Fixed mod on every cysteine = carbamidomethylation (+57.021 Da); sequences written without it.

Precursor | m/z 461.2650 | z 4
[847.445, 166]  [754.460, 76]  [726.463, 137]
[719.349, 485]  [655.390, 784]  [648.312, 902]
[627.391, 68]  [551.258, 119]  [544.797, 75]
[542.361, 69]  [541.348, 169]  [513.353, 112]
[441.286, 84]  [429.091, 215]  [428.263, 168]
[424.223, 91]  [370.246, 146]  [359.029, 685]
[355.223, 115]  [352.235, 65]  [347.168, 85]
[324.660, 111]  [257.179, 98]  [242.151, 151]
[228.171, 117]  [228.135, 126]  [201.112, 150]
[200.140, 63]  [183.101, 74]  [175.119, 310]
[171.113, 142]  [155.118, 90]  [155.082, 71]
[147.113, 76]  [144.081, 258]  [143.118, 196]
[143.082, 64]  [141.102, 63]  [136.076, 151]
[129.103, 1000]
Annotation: 175.119: y1 +R; 347.168: y3 +GD; 551.258: y5 +GF; 648.312: y6 +P; 324.660: y6++; 719.349: y7 +A; 847.445: y8 +K; 424.223: y8++; 544.797: y11++ +AAV; 428.263: b4; 541.348: b5 +L; 655.390: b6 +N; 754.460: b7 +V; 513.353: a5; 726.463: a7; 143.082: int AA; 143.118: int VA-CO; 155.082: int PG; 171.113: int VA; 200.140: int KA; 228.135: int LN; 228.171: int VK; 242.151: int VAA; 370.246: int AAVK
ID: LRGTLNVAAVKAPGFGDR (99%)
Mods: none | Chemical formula: C81H136N26O23 | Calculated monoisotopic mass: 1841.0272 Da | From protein: Chaperonin GroEL (groEL, A0A0K2G9S5) | Organism: Nitrospira moscoviensis | Observed mass: 1841.031 Da | Residues the ladder does not order: L1-T4, A8-V10, G14-F15, G16-D17

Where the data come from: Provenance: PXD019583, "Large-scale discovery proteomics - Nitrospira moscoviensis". In terms of species, the sample is from Nitrospira moscoviensis. Conditions of this sample: strain: M-1; genome: NZ_CP011801.1; material: cells; medium: NOB mineral salts medium with nitrite; setting: membrane bioreactor, steady state; extract: membrane protein fraction (DDM solubilised). Cleavage enzyme: trypsin. Source instrument: Q Exactive.